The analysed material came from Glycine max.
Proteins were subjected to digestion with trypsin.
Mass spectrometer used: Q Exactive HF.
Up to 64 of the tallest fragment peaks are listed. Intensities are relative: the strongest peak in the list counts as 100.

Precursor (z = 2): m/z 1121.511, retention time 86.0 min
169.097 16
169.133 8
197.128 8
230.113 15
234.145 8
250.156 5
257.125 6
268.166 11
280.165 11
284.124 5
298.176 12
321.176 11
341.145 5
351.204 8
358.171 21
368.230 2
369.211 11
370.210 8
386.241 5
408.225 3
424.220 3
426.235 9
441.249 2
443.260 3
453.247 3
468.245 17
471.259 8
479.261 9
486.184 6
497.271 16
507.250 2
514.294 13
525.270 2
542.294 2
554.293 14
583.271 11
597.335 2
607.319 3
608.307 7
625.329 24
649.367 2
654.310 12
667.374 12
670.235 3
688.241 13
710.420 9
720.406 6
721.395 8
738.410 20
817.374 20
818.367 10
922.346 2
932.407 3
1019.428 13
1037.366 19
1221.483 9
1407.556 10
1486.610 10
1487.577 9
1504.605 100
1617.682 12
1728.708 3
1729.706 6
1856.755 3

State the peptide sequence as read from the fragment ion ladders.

Precursor neutral mass is 2241.007 Da (m/z 1121.511, charge state 2+).

y ions in order from the C-terminus, measured from water plus a proton (19.018):
y2 234.145: +215.127 = tentatively K + S, order unknown
y3 321.176: +87.031 = S
y4 468.245: +147.069 = F
y5 583.271: +115.026 = D
y6 654.310: +71.039 = A
y7 817.374: +163.064 = Y
y8 932.407: +115.033 = D
y9 1019.428: +87.021 = S
y11 1221.483: +202.055 = tentatively D + S, order unknown
y? 1407.556: +186.073 = tentatively W, or A + D, or E + G, order unknown
y? 1504.605: +97.049 = P
y? 1617.682: +113.077 = L/I
Going from the last y ion to the whole peptide (MH+): 624.33 = a gap (residues unknown)

b ions: N-terminus first, starting mass one proton (1.007):
b2 169.097: +168.090 = tentatively A + P, order unknown
b3 268.166: +99.069 = V
b4 369.211: +101.045 = T
b5 497.271: +128.060 = Q
b6 625.329: +128.058 = Q
b7 738.410: +113.081 = L/I

That gives <gap 168.090>VTQQLP<gap 186.073><gap 202.055>SDYADFS<gap 215.127>; these steps do not settle the rest. Leu and Ile weigh the same, so both are written L.

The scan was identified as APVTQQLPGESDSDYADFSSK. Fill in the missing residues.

- AP: calculated 168.090, observed 168.090
- GE: calculated 186.064, observed 186.073
- SD: calculated 202.059, observed 202.055
- SK: calculated 215.127, observed 215.127
The peptide's calculated mass is 2241.007 Da.

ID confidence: 99%
Ion assignments:
mz,ion
169.097,b2
169.133,PV-CO internal
197.128,PV internal
230.113,TQ internal
234.145,y2
250.156,b3-H2O
257.125,QQ internal
268.166,b3
280.165,PVT-H2O internal
284.124,PGE internal
298.176,PVT internal
321.176,y3
351.204,b4-H2O
358.171,TQQ internal
369.211,b4
370.210,QQL internal
426.235,PVTQ internal
468.245,y4
471.259,TQQL internal
479.261,b5-H2O
486.184,PGESD internal
497.271,b5
554.293,PVTQQ internal
583.271,y5
597.335,a6
607.319,b6-H2O
608.307,b6-NH3
625.329,b6
654.310,y6
667.374,PVTQQL internal
710.420,a7
720.406,b7-H2O
721.395,b7-NH3
738.410,b7
817.374,y7
932.407,y8
1019.428,y9
1221.483,y11
1407.556,y13
1486.610,y14-H2O
1487.577,y14-NH3
1504.605,y14
1617.682,y15
1728.708,y16-NH3
1729.706,y16-NH3 isotope